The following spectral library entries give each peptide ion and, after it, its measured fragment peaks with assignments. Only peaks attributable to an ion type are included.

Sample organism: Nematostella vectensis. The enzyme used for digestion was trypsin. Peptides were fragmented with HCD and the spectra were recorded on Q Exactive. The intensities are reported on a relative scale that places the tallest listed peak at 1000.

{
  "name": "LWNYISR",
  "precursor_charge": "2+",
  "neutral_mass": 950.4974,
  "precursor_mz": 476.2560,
  "peak_list": [[86.097, 1000, "L/I immonium"], [136.076, 127, "Y immonium"], [159.092, 213, "W immonium"], [175.119, 137, "y1"], [201.123, 57, "internal IS"], [262.151, 84, "y2"], [272.176, 379, "a2"], [278.113, 55, "internal NY"], [300.170, 175, "b2"], [375.236, 74, "y3"], [411.202, 45, "y6-NH3++"], [538.297, 179, "y4"], [635.314, 47, "y5-NH3"], [652.341, 671, "y5"], [777.388, 74, "b6"], [838.423, 88, "y6"]]
}
Probability: 0.99

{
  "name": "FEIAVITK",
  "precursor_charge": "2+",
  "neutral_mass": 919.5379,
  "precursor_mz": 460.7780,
  "peak_list": [[72.081, 67, "V immonium"], [84.045, 67, "E-H2O immonium"], [84.081, 64, "K-NH3 immonium"], [86.097, 557, "L/I immonium"], [102.055, 39, "E immonium"], [120.081, 1000, "F immonium"], [129.102, 77, "y1-H2O"], [130.086, 29, "y1-NH3"], [147.113, 74, "y1"], [185.129, 39, "internal IA"], [248.161, 126, "y2"], [249.123, 433, "a2"], [277.118, 269, "b2"], [284.196, 98, "internal IAV"], [361.244, 82, "y3"], [413.239, 33, "internal EIAV"], [531.351, 113, "y5"], [644.434, 215, "y6"], [773.476, 50, "y7"]]
}
Probability: 0.99

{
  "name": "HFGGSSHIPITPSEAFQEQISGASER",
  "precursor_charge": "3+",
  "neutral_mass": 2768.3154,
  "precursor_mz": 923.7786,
  "peak_list": [[211.144, 111, "internal IP"], [257.140, 114, "a2"], [285.134, 224, "b2"], [294.180, 131, "internal PIT-H2O"], [312.192, 244, "internal PIT"], [355.654, 226, "b7++"], [385.172, 110, "internal PSEA"], [391.192, 103, "y3"], [412.196, 127, "b8++"], [460.720, 106, "b9++"], [519.254, 242, "y5"], [567.789, 46, "b11++"], [573.240, 101, "b6"], [606.283, 537, "y6"], [710.300, 340, "b7"], [715.338, 57, "b14-H2O++"], [719.364, 303, "y7"], [759.871, 104, "b15++"], [760.370, 119, "b15++ 13C"], [795.387, 381, "a8"], [818.383, 149, "y15++"], [823.383, 1000, "b8"], [847.425, 300, "y8"], [973.968, 129, "y18++"], [976.468, 378, "y9"], [1033.508, 50, "b10"], [1087.510, 46, "y10-NH3"], [1104.532, 246, "y10"], [1116.556, 96, "b11-H2O"], [1134.568, 144, "b11"], [1251.585, 257, "y11"], [1322.628, 164, "y12"], [1635.767, 471, "y15"], [1736.823, 121, "y16"], [1946.936, 141, "y18"]]
}
Probability: 0.99

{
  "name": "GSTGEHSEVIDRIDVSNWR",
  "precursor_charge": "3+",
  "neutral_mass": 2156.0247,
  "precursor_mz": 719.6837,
  "peak_list": [[159.092, 119, "W immonium"], [175.119, 160, "y1"], [202.083, 153, "internal SN"], [285.119, 64, "b6++"], [523.283, 311, "y8++"], [569.233, 138, "b6"], [637.982, 234, "y16+++"], [661.341, 367, "y5"], [671.663, 429, "y17+++"], [686.873, 271, "y11++"], [700.677, 120, "y18+++"], [713.678, 607, "precursor-H2O+++"], [751.394, 219, "y12++"], [776.367, 132, "y6"], [794.907, 1000, "y13++"], [863.440, 720, "y14++"], [927.964, 180, "y15++"], [956.468, 300, "y16++"], [956.968, 396, "y16++ 13C"]]
}
Probability: 0.99

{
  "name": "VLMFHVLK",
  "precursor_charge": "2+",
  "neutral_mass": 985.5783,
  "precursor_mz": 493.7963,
  "peak_list": [[72.081, 1000, "V immonium"], [84.081, 80, "K-NH3 immonium"], [86.097, 599, "L/I immonium"], [104.053, 113, "M immonium"], [110.071, 34, "H immonium"], [120.081, 155, "F immonium"], [129.102, 112, "y1-H2O"], [130.086, 31, "y1-NH3"], [147.112, 93, "y1"], [185.165, 493, "a2"], [213.159, 182, "b2"], [237.134, 30, "internal HV"], [387.719, 30, "y6++"], [416.175, 119, "internal MFH"], [496.322, 27, "y4"], [515.246, 64, "internal MFHV"], [628.326, 79, "b5"], [643.391, 76, "y5"], [774.432, 150, "y6"], [887.510, 33, "y7"]]
}
Probability: 0.99